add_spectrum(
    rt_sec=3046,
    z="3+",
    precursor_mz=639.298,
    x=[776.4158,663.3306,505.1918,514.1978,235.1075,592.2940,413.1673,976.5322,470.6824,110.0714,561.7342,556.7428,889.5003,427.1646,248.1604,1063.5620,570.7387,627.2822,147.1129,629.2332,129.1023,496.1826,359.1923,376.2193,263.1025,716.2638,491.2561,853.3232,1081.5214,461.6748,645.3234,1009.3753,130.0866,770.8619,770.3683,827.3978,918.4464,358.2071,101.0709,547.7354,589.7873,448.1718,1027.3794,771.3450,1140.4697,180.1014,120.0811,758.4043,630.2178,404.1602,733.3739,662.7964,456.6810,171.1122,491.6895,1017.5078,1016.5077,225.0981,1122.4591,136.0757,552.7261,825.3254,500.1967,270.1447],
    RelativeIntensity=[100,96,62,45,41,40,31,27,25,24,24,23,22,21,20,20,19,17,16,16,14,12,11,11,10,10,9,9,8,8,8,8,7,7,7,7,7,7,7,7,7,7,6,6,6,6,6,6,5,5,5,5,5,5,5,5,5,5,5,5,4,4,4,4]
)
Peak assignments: 147.11 y1 +K | 248.16 y2 +T | 376.22 y3 +Q | 592.29 y5 +TD | 663.33 y6 +A | 776.42 y7 +L | 889.50 y8 +I | 976.53 y9 +S | 1063.56 y10 +S | 770.37 y14²⁺ | 827.40 y15²⁺ +N | 263.10 b2 +DF | 629.23 b5 +NHD | 716.26 b6 +S | 853.32 b7 +H | 427.16 b7²⁺ | 470.68 b8²⁺ +S | 1027.38 b9 +S | 1140.47 b10 +I | 570.74 b10²⁺ | 627.28 b11²⁺ +L | 662.80 b12²⁺ +A | 129.10 y1-H2O | 130.09 y1-NH3 | 358.21 y3-H2O | 359.19 y3-NH3 | 180.10 y3-NH3²⁺ | 645.32 y6-H2O | 758.40 y7-H2O | 461.67 b8-H2O²⁺ | 1009.38 b9-H2O | 505.19 b9-H2O²⁺ | 1122.46 b10-H2O | 561.73 b10-H2O²⁺ | 235.11 a2 | 825.33 a7 | 225.10 int SH | 101.07 immonium Q | 110.07 immonium H | 120.08 immonium F
Peptide candidates:
1. DFNHDSHSSILATDQTK	99%
Mods: none; Chemical formula: C80H122N24O31; Share of listed intensity explained: 77%; Backbone bonds with an ion: 13 of 16; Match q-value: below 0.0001; Residues the ladder does not order: D1-F2, H4-D5, T13-D14

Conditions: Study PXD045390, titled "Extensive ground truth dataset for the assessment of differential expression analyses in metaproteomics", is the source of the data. enzyme=trypsin. Fragmentation by HCD; spectra measured on Orbitrap Exploris 480.